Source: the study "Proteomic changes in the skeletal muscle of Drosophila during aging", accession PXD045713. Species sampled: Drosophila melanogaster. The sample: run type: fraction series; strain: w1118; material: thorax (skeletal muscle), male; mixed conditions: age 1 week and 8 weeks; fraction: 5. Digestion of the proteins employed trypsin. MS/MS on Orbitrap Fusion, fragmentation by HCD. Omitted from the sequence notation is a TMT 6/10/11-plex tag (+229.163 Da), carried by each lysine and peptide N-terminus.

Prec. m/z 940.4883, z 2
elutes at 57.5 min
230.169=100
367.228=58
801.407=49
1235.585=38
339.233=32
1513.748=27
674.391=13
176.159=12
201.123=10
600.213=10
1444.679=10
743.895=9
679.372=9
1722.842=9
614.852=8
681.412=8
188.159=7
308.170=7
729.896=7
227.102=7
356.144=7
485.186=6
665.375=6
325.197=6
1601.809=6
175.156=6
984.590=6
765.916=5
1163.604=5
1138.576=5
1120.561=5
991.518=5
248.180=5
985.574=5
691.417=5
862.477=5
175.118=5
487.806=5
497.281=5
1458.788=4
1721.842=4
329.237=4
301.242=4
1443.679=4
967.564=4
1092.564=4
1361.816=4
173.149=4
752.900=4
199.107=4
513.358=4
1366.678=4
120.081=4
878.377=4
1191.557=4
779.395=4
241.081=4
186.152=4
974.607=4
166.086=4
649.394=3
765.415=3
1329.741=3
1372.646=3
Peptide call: HPARPLTPEEEDLF, confident
Elemental formula: C82[13C]4H131N20[15N]O26
Calculated monoisotopic mass: 1878.9679 Da
Mass error: -3.1 ppm
Share of listed intensity explained: 58%
Bonds covered: 8 of 13
Source protein: Mf5 protein (Mf, Q9VFC7)
Residues: 352-365
Observed mass: 1878.962 Da
Order not fixed by the main ion series: P2-R4, P5-T7, P8-E9
Fragment ions: 166.086 y1 | 878.377 y7 | 1513.748 y13 | 367.228 b1 | 691.417 b4 | 614.852 b9++ | 679.372 b10++ | 743.895 b11++ | 1601.809 b12 | 801.407 b12++ | 674.391 b4-NH3 | 984.590 b7-H2O | 985.574 b7-NH3 | 339.233 a1 | 325.197 int(PAR) | 356.144 int(PEE) | 485.186 int(PEEE) | 600.213 int(PEEED) | 120.081 F immonium | 230.169 whole tag